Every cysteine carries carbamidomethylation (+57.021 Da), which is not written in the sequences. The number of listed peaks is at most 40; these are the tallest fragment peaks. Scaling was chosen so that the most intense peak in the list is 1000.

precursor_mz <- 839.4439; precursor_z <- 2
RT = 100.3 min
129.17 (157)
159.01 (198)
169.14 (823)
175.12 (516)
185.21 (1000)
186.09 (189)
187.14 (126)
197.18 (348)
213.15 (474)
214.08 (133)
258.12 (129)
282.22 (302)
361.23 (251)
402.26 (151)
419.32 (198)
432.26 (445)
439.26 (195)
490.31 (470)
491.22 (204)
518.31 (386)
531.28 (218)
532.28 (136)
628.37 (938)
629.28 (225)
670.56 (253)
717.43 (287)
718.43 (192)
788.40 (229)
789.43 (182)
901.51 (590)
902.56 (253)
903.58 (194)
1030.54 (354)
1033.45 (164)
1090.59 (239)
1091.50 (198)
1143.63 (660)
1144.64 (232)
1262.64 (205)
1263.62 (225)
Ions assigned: 175.12 -> y1, 402.26 -> y4, 531.28 -> y5, 628.37 -> y6, 901.51 -> y9, 1030.54 -> y10, 1143.63 -> y11, 670.56 -> y13²⁺, 419.32 -> b4-NH3, 518.31 -> b5-NH3, 629.28 -> y6 M+1, 902.56 -> y9 M+1, 1144.64 -> y11 M+1
Best hit: QPIPVLEGTDPEGVAR - 99%
Modified residues: none; Monoisotopic mass: 1676.8733 Da; Explained intensity: 39%; Backbone bonds with an ion: 8 of 15; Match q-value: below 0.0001; From protein: Transketolase (tkt, A0QWY0); Taxon: Mycolicibacterium smegmatis; Order not fixed by the main ion series: Q1-I3, P4-V5, G8-D10, G13-A15

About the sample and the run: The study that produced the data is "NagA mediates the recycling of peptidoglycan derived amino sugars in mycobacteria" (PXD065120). The sample under study is from Mycolicibacterium smegmatis. The peptides come from proteins digested with trypsin. Measured on Orbitrap Fusion. MS2 resolution: low (0.5 m/z tolerance).